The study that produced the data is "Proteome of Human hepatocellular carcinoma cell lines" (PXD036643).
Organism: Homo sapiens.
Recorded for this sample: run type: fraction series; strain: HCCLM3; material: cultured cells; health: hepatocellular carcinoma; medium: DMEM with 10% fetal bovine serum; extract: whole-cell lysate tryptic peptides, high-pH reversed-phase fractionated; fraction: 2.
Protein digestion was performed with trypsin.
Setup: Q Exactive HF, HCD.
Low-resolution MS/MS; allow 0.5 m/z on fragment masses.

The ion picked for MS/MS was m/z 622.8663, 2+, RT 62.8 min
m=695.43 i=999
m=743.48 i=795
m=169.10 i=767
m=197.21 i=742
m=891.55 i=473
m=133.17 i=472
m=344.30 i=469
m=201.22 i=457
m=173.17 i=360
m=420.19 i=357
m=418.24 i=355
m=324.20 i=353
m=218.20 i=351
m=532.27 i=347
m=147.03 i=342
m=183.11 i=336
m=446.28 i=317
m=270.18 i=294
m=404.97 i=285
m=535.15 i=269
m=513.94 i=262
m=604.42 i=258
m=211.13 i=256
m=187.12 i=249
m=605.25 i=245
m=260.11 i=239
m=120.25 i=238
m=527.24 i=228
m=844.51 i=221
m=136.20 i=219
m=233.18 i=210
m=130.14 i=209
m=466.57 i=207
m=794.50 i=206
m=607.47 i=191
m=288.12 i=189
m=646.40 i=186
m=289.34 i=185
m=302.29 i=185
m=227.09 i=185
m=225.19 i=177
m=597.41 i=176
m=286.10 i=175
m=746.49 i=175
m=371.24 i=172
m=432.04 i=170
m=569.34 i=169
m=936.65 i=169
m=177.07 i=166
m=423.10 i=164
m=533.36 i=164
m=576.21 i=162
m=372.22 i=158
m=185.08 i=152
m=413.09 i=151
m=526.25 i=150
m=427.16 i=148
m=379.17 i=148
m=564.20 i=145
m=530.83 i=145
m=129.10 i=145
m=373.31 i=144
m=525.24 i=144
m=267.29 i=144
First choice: LSSLTPLIMAAK
Estimated probability: 99%
Molecular formula: C56H101N13O16S | Monoisotopic mass: 1243.7210 Da | Error: -2.4 ppm | Bond coverage: 8 of 11 | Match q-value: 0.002 | From protein: Serine/threonine-protein kinase PAK 2 (PAK2, Q13177) | Protein's organism: Homo sapiens | Neutral mass: 1243.718 Da | Specificity: one end was not made by the enzyme | Residues whose order the peaks leave open: L1-S2, M9-A10
Marked peaks: {"y7": 743.48, "b2": 201.22, "a2": 173.17, "y4": 420.19, "y6^2": 324.20, "y2": 218.20, "y1": 147.03, "b2-H2O": 183.11, "b3-H2O": 270.18, "a3": 260.11, "y8": 844.51, "y1-NH3": 130.14, "b3": 288.12, "y6": 646.40, "y1-H2O": 129.10}